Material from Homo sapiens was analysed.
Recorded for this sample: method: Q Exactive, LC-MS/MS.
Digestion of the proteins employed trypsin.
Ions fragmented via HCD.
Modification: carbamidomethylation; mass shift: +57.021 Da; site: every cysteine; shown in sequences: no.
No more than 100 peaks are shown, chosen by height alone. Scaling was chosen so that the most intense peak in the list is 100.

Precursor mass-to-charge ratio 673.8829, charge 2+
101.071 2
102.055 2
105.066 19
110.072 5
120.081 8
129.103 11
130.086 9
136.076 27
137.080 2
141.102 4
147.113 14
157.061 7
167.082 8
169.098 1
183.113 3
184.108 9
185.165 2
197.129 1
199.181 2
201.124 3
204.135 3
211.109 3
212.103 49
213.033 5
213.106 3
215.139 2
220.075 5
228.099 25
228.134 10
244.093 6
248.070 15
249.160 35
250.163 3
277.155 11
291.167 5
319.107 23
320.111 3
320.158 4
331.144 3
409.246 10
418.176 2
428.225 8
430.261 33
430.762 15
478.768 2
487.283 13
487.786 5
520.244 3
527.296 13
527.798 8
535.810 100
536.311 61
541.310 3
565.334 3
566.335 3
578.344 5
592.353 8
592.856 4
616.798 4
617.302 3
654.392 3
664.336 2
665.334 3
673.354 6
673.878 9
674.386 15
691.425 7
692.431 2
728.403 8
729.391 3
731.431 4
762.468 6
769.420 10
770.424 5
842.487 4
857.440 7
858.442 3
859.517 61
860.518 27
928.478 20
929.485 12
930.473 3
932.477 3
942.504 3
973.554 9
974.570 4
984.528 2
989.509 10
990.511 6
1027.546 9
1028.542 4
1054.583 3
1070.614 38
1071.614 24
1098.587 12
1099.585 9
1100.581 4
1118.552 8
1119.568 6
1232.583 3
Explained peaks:
y1 +K 147.11
y4 +QRF 578.34
y5 +L 691.43
y6 +A 762.47
y7 +P 859.52
y7^2+ 430.26
y8 +N 973.55
y8^2+ 487.28
y9 +P 1070.61
y9^2+ 535.81
y10^2+ +L 592.35
b2 +YL 277.16
b7 769.42
b9^2+ +QR 527.30
y1-18 129.10
y1-17 130.09
y7-17 842.49
y8-17^2+ 478.77
a2 249.16
internal PA-28 141.10
internal PA 169.10
internal PN-28 184.11
internal PN 212.10
imm(Q) 101.07
imm(F) 120.08
imm(Y) 136.08
imm(Y) 13C 137.08
internal PN 13C 213.11
a2 13C 250.16
y7^2+ 13C 430.76
y8^2+ 13C 487.79
b9^2+ 13C 527.80
y9^2+ 13C 536.31
y10^2+ 13C 592.86
y5 13C 692.43
b7 13C 770.42
y7 13C 860.52
y9 13C 1071.61
Peptide call: YLPNPALQRFK
Match confidence: 99%
Modified residues: none
Elemental formula: C64H99N17O15
Precursor error: +0.4 ppm
Explained intensity: 62%
Bond coverage: 9 of 10
Protein match: Cytochrome P450 1A2 (CYP1A2, P05177)
Protein positions: 244-254
Protein's organism: Homo sapiens
Precursor neutral mass: 1345.751 Da